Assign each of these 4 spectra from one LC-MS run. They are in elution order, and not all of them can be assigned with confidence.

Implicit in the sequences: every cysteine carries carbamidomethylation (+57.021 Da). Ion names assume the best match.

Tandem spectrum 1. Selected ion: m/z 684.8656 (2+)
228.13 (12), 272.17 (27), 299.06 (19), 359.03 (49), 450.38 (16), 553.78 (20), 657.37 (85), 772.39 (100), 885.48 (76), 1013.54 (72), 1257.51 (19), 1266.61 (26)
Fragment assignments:
272.17  y(2) +PR
657.37  y(5) +TK(fo)Q
772.39  y(6) +D
885.48  y(7) +L
1013.54  y(8) +Q
228.13  b(2) +IN
Rank 1: INQQLDTK(fo)QPR
Certainty: 0.85
Could also be: INQQLDT(fo)KQPR 0.05
Monoisotopic mass: 1367.7157 Da | Bond coverage: 6 of 10 | Order taken from the database: I1-N2, T7-Q9, P10-R11

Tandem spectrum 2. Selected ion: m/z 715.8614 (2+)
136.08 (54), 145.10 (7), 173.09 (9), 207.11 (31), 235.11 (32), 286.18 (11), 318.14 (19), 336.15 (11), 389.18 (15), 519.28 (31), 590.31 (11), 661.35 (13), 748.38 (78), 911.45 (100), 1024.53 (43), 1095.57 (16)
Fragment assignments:
519.28  y(4)
590.31  y(5) +A
661.35  y(6) +A
748.38  y(7) +S
911.45  y(8) +Y
1024.53  y(9) +L
1095.57  y(10) +A
235.11  b(2) +YA
336.15  b(3) +T
318.14  b(3)-H2O
389.18  b(4)-H2O
207.11  a(2)
145.10  AT-CO internal
173.09  AT internal
286.18  TAL internal
136.08  imm Y
Rank 1: YATALYSAASK(fo)EK
Certainty: 0.85
Could also be: none of these 0.15
Monoisotopic mass: 1429.7089 Da | Bond coverage: 8 of 12 | Order taken from the database: Y1-A2, S10-K13

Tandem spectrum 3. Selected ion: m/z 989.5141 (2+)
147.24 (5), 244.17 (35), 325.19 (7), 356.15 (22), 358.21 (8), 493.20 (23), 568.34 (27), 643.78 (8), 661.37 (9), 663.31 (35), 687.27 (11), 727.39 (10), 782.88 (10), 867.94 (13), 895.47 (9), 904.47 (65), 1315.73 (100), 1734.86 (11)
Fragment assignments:
244.17  y(2) +PK
358.21  y(3) +N
568.34  y(5) +PL
1315.73  y(12)
904.47  y(16)++
663.31  b(6)
1734.86  b(16)
867.94  b(16)++
325.19  PLN internal
356.15  PEE internal
493.20  PEEH internal
Rank 1: VAPEEHPVLLTEAPLNPK with an aluminium ion in place of three protons (+23.958 Da); the site is not settled
Certainty: 0.40
Could also be: none of these 0.60

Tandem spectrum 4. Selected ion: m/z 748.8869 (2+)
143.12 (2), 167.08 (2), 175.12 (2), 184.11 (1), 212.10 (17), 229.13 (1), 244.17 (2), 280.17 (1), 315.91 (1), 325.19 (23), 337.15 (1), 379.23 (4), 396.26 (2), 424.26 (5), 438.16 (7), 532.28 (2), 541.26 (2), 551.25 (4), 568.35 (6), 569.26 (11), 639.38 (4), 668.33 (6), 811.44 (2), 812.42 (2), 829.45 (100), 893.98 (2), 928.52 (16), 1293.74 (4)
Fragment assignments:
175.12  y(1) +R
532.28  y(4) +SNK(fo)
829.45  y(7) +PSI
928.52  y(8) +V
569.26  b(5)
668.33  b(6) +V
811.44  y(7)-H2O
812.42  y(7)-NH3
438.16  b(4)-H2O
551.25  b(5)-H2O
541.26  a(5)
184.11  PN-CO internal
212.10  PN internal
325.19  PNL internal
424.26  PNLV internal
Rank 1: EDPNLVPSISNK(fo)R
Certainty: 0.40
Could also be: none of these 0.60

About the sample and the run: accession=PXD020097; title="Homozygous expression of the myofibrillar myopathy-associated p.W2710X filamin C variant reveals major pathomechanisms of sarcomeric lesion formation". Sampled organism(s): Mus musculus. Enzymatic digestion was performed using trypsin. The mass spectrometer used for acquisition was Q Exactive.